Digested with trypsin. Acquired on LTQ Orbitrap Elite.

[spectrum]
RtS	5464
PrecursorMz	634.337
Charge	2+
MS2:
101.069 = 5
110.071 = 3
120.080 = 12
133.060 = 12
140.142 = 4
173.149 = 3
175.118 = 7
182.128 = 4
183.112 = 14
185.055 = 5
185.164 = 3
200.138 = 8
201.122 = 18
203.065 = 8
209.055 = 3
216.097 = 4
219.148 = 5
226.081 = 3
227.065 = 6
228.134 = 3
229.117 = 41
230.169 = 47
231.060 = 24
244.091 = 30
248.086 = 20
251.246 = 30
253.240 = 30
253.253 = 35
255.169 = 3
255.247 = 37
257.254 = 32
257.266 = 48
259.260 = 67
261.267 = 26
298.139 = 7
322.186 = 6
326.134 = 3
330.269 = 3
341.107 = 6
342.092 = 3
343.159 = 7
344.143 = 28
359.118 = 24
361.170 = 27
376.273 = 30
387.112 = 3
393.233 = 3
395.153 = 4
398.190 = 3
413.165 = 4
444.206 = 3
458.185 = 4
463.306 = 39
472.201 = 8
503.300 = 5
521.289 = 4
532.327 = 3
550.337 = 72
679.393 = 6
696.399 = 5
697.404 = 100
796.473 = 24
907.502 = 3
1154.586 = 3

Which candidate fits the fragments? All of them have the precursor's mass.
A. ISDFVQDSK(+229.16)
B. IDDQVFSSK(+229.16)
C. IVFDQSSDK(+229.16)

Chosen: B (IDDQVFSSK(+229.16)). b and y ions matched in the spectrum: 4 for A, 9 for B and 2 for C.

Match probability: 0.99
Matched peaks:
- immonium Q, 101.069
- immonium F, 120.080
- a(2), 201.122
- b(2), 229.117
- cleaved tag, 230.169
- b(3)-H2O, 326.134
- int(DQV), 343.159
- b(3), 344.143
- int(DDQ), 359.118
- y(1), 376.273
- a(4), 444.206
- int(DDQV), 458.185
- y(2), 463.306
- b(4), 472.201
- y(3)-H2O, 532.327
- y(3), 550.337
- y(4)-H2O, 679.393
- y(4), 697.404
- y(5), 796.473
- y(6)-NH3, 907.502
- y(8), 1154.586